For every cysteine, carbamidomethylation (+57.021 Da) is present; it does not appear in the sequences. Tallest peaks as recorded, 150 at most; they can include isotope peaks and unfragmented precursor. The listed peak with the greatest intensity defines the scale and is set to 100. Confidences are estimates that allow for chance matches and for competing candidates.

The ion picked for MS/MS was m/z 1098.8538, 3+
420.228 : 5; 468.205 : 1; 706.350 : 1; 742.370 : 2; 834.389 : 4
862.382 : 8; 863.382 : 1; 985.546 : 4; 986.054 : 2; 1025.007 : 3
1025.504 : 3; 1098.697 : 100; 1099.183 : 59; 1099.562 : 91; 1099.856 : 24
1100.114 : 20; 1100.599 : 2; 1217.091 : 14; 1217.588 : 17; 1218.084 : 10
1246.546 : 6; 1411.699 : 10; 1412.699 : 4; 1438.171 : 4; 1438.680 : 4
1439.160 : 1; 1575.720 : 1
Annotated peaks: y4 420.23, int PGPTD 468.21, y12++ 706.35, a8 834.39, b8 862.38, b8 iso1 863.38, y19++ 1025.01, y19++ iso1 1025.50, y23++ 1217.09, y23++ iso1 1217.59, y23++ iso2 1218.08, b12 1246.55, y12 1411.70, y12 iso1 1412.70, b27++ 1438.17, b27++ iso1 1438.68
Candidate: SAFSFQGHPEASPGPTDVAPLFDRFTDAMAK, 60%; else anything else, 40%
Neutral mass: 3293.540 Da

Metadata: Sample species: Pseudomonas putida KT2440. Experimental condition: strain: PaW85 (KT2440 isogenic); material: whole cells; genotype: rluA deletion; medium: M9 glucose + casamino acids; time: mid-log phase. Digested with trypsin. Instrument = LTQ Orbitrap XL.